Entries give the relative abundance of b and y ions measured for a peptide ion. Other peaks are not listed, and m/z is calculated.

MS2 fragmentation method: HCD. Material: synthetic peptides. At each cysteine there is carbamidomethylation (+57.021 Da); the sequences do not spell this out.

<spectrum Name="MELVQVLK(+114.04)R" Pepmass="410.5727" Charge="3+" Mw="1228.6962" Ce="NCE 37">
<mz>261.090 530.341 175.119 374.174 417.257 629.409 757.468 856.536 473.243</mz>
<RelativeIntensity>100 89 63 60 58 56 37 18 11</RelativeIntensity>
<ion>"b2" "y3" "y1" "b3" "y2" "y4" "y5" "y6" "b4"</ion>
</spectrum>

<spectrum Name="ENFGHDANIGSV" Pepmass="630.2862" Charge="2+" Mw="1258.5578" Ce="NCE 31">
<mz>885.349 205.118 998.433 118.086 1055.454 262.140 528.231 771.306 244.093 443.178 560.304 700.269 1142.486 585.242 375.224 499.720</mz>
<RelativeIntensity>100 79 49 47 42 27 19 18 17 16 14 14 11 10 8 8</RelativeIntensity>
<ion>"b8" "y2" "b9" "y1" "b10" "y3" "b10²⁺" "b7" "b2" "b8²⁺" "y6" "b6" "b11" "b5" "y4" "b9²⁺"</ion>
</spectrum>

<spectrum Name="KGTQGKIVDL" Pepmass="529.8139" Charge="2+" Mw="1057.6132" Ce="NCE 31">
<mz>464.267 247.129 406.753 812.499 600.346 713.430 186.124 132.102 930.525 357.219 644.398 346.197 472.251 415.230 927.526 873.504 287.171 459.281 772.456 300.677</mz>
<RelativeIntensity>100 64 46 39 33 33 18 15 15 14 13 11 10 9 6 5 4 3 3 2</RelativeIntensity>
<ion>"b9²⁺" "y2" "b8²⁺" "b8" "b6" "b7" "b2" "y1" "y9" "b7²⁺" "y6" "y3" "b5" "b4" "b9" "y8" "b3" "y4" "y7" "b6²⁺"</ion>
</spectrum>

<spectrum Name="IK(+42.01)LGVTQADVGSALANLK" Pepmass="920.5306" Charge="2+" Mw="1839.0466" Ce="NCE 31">
<mz>284.197 1287.690 1443.780 773.452 1058.584 1556.864 397.281 987.547 872.520 454.302 1186.643 445.277 558.361 374.240 553.371 629.398 1386.759 716.430 260.197 147.113 654.419 778.936 782.477 853.514 968.541 534.308 863.989 1282.700</mz>
<RelativeIntensity>100 56 35 33 30 30 25 22 21 17 17 15 12 11 9 8 8 6 4 3 2 2 2 2 2 1 1 1</RelativeIntensity>
<ion>"b2" "y13" "y15" "y8" "y11" "y16" "b3" "y10" "y9" "b4" "y12" "y4" "y5" "y3" "b5" "y6" "y14" "y7" "y2" "y1" "b6" "y16²⁺" "b7" "b8" "b9" "b10²⁺" "y17²⁺" "b13"</ion>
</spectrum>

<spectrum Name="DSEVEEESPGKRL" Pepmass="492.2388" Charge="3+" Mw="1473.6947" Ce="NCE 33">
<mz>522.770 570.372 572.304 657.404 203.066 458.248 285.690 329.206 636.825 786.447 332.109 915.489 393.727 473.319 1044.532 132.102 288.203 680.341 416.298 431.177</mz>
<RelativeIntensity>100 87 87 48 47 43 36 32 31 30 25 25 16 14 14 10 8 5 3 3</RelativeIntensity>
<ion>"y9²⁺" "y5" "y10²⁺" "y6" "b2" "y8²⁺" "y5²⁺" "y6²⁺" "y11²⁺" "y7" "b3" "y8" "y7²⁺" "y4" "y9" "y1" "y2" "y12²⁺" "y3" "b4"</ion>
</spectrum>

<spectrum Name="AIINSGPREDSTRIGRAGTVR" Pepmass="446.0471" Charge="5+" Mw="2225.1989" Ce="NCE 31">
<mz>391.899 643.672 185.128 430.241 175.119 605.658</mz>
<RelativeIntensity>100 26 21 16 11 11</RelativeIntensity>
<ion>"y11³⁺" "y18³⁺" "b2" "y12³⁺" "y1" "y17³⁺"</ion>
</spectrum>

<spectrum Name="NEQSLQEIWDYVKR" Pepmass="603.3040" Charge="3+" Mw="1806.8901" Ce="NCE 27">
<mz>718.880 782.910 866.452 244.093 618.822 675.364 680.373 979.536 1108.579 565.346 554.793 433.730 372.151 1236.637 175.119 490.272 829.369 847.431 303.214 402.282 459.183 283.176 340.690 700.326 1349.721</mz>
<RelativeIntensity>100 86 65 53 45 30 29 23 22 21 20 18 16 13 12 12 11 9 6 6 5 4 4 3 2</RelativeIntensity>
<ion>"y11²⁺" "y12²⁺" "y6" "b2" "y9²⁺" "y10²⁺" "y5" "y7" "y8" "y4" "y8²⁺" "y6²⁺" "b3" "y9" "y1" "y7²⁺" "b7" "y13²⁺" "y2" "y3" "b4" "y4²⁺" "y5²⁺" "b6" "y10"</ion>
</spectrum>

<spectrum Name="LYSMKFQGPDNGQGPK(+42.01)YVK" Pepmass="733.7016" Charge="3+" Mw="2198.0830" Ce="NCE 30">
<mz>733.424 961.975 277.155 918.504 147.113 676.403 1301.648 409.245 1043.507 246.181 1032.547 852.939 364.187 898.449 1244.627 651.328 622.817 861.483 955.471 1147.574 1576.775 788.891 338.705 367.216</mz>
<RelativeIntensity>100 71 31 29 27 25 19 18 17 16 16 15 11 10 10 9 8 8 8 8 6 3 2 2</RelativeIntensity>
<ion>"y6" "y17²⁺" "b2" "y8" "y1" "y5" "y12" "y3" "y18²⁺" "y2" "y9" "y15²⁺" "b3" "b7" "y11" "y12²⁺" "y11²⁺" "y7" "b8" "y10" "y14" "y14²⁺" "y5²⁺" "y6²⁺"</ion>
</spectrum>